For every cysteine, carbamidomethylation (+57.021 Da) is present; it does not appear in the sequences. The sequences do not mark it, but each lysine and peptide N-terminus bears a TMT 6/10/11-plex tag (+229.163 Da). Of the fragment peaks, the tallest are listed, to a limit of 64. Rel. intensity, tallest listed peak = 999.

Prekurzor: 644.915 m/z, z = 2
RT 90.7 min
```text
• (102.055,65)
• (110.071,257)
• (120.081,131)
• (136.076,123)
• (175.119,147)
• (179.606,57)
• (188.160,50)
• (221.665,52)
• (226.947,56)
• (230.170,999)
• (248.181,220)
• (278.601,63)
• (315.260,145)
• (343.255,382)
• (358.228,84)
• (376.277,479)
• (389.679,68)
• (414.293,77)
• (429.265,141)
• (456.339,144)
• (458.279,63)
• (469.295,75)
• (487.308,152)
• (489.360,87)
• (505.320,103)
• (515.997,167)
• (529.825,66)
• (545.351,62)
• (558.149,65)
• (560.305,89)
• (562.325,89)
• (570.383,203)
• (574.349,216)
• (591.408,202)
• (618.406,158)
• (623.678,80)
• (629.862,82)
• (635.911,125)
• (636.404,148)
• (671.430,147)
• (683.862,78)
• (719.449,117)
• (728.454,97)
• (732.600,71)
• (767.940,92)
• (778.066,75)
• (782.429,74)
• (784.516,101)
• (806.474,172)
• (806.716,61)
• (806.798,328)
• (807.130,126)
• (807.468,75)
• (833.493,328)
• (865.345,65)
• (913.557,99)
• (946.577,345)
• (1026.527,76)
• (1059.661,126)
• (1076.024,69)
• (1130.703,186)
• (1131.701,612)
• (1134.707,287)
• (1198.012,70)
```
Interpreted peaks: 376.277 y1, 505.320 y2, 618.406 y3, 719.449 y4, 833.493 y5, 946.577 y6, 343.255 b1, 456.339 b2, 570.383 b3, 671.430 b4, 784.516 b5, 913.557 b6, 487.308 y2-H2O, 315.260 a1, 635.911 prec-H2O++, 636.404 prec-NH3++, 102.055 imm. E, 230.170 cleaved tag
Possible identities:
1) LLNTLEK - secure, 99%
Modifications: only the fixed ones; Formula: C53[13C]8H107N11[15N]2O16; Intensity explained: 43%; Cleavages seen: 6 of 6; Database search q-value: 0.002; Protein: Spectrin alpha, erythrocytic 1 (SPTA1, A0ABI7X200); Precursor neutral mass: 1287.815 Da; Residues whose order the peaks leave open: none

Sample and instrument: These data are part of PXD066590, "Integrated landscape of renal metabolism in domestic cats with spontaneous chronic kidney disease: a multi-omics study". Source species: Felis catus. The sample: material: kidney medulla. Enzyme used for proteolysis: trypsin. Spectra from Orbitrap Fusion Lumos.